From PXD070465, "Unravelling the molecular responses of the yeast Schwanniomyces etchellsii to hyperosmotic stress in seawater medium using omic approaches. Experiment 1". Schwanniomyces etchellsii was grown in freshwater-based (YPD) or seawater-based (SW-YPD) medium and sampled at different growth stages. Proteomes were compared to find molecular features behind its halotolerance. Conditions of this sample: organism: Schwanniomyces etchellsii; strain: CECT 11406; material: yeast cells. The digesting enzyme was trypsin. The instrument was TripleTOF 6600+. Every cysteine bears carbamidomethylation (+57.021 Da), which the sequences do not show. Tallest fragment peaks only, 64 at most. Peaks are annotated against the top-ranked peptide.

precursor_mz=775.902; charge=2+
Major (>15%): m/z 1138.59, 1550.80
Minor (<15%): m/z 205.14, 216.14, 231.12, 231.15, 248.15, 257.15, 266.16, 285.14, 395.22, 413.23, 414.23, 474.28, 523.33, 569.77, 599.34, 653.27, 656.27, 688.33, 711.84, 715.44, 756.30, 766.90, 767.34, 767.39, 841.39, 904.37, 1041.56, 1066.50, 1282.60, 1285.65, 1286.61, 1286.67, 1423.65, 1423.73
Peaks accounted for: 216.14 -> y2-18, 248.15 -> b2-18, 266.16 -> b2, 395.22 -> b3-18, 413.23 -> b3, 711.84 -> y13(2+), 766.90 -> prec-18(2+), 767.39 -> prec-17(2+), 841.39 -> y8, 1138.59 -> y11, 1285.65 -> y12, 1550.80 -> prec
Sequences that fit:
1. KHFPSINTAASYSK (confidence 90%)
Formula: C70H107N19O21; Theoretical neutral mass: 1549.7889 Da; Matched intensity: 66%; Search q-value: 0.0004; Precursor neutral mass: 1549.789 Da